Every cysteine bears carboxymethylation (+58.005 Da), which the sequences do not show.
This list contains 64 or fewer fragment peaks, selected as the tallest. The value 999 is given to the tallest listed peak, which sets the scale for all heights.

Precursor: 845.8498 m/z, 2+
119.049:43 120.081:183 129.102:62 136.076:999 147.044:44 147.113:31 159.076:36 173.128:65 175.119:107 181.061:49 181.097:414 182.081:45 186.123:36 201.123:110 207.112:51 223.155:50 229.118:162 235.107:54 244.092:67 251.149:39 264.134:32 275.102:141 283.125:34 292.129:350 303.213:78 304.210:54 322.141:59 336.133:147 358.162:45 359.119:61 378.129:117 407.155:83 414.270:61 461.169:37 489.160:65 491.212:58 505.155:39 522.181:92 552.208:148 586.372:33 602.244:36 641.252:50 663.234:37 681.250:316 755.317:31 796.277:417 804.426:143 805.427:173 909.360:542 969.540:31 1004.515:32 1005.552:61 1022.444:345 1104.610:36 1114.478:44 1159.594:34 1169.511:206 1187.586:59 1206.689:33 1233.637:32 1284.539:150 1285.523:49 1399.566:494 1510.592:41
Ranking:
  YQDDFLLDESECR | almost certain
Modifications: only the fixed ones
Precursor error: +1.3 ppm
Share of listed intensity explained: 71%
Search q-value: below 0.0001
Observed mass: 1689.685 Da
Stretches of unproven order: Y1-Q2, S10-E11
Interpreted peaks: {"136.076": "Y immonium", "909.360": "y(7)+", "1399.566": "y(11)+", "796.277": "y(6)+", "292.129": "b(2)+", "1022.444": "y(8)+", "681.250": "y(5)+", "1169.511": "y(9)+", "120.081": "F immonium", "229.118": "internal LD", "1284.539": "y(10)+", "552.208": "y(4)+", "336.133": "y(2)+", "275.102": "b(2)-NH3+", "378.129": "internal DDF", "201.123": "internal LD-CO", "175.119": "y(1)+", "522.181": "b(4)+", "407.155": "b(3)+", "244.092": "internal QD", "359.119": "internal QDD", "491.212": "internal DDFL", "358.162": "internal LDE", "1510.592": "y(12)-NH3+", "505.155": "b(4)-NH3+", "663.234": "y(5)-H2O+", "264.134": "a(2)+", "755.317": "y(12)-H2O++"}

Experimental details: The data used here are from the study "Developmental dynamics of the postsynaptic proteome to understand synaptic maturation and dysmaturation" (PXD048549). Species in the dataset: Callithrix jacchus and Mus musculus. Recorded for this sample: health: normal; time: adult; extract: postsynaptic density fraction. Proteolytic enzyme: trypsin. Note that the data were acquired on Q Exactive HF-X with HCD fragmentation.